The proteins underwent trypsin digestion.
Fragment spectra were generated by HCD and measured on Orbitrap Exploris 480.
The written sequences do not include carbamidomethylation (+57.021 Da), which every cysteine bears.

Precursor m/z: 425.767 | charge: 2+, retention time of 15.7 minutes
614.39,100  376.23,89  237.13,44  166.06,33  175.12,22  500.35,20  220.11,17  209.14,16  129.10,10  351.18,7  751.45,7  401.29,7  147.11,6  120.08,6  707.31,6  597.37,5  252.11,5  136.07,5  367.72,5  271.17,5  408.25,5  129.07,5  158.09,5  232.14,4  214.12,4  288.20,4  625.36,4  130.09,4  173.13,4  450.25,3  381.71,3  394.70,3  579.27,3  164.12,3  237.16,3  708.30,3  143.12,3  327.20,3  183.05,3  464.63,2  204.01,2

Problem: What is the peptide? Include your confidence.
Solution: VHNVIIR
Probability correct: 0.99

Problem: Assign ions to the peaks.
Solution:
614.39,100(y5)  376.23,89(y6++)  237.13,44(b2)  166.06,33(?)  175.12,22(y1)  500.35,20(y4)  220.11,17(?)  209.14,16(a2)  129.10,10(?)  351.18,7(b3)  751.45,7(y6)  401.29,7(y3)  147.11,6(?)  120.08,6(?)  707.31,6(?)  597.37,5(y5-NH3)  252.11,5(internal HN)  136.07,5(?)  367.72,5(y6-NH3++)  271.17,5(y2-NH3)  408.25,5(?)  129.07,5(?)  158.09,5(y1-NH3)  232.14,4(?)  214.12,4(internal NV)  288.20,4(y2)  625.36,4(?)  130.09,4(?)  173.13,4(?)  450.25,3(b4)  381.71,3(?)  394.70,3(?)  579.27,3(?)  164.12,3(?)  237.16,3(?)  708.30,3(?)  143.12,3(?)  327.20,3(?)  183.05,3(?)  464.63,2(?)  204.01,2(?)

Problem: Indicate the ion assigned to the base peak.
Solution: m/z 614.39, ion y5, the last 5 residues (NVIIR), charge 1+.

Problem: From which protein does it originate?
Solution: Multifunctional protein pyr-1 (pyr-1, Q18990), residues 1794 to 1800.

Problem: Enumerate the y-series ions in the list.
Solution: y1, y2, y3, y4, y5 and y6.

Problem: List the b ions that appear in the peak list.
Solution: b2, b3 and b4.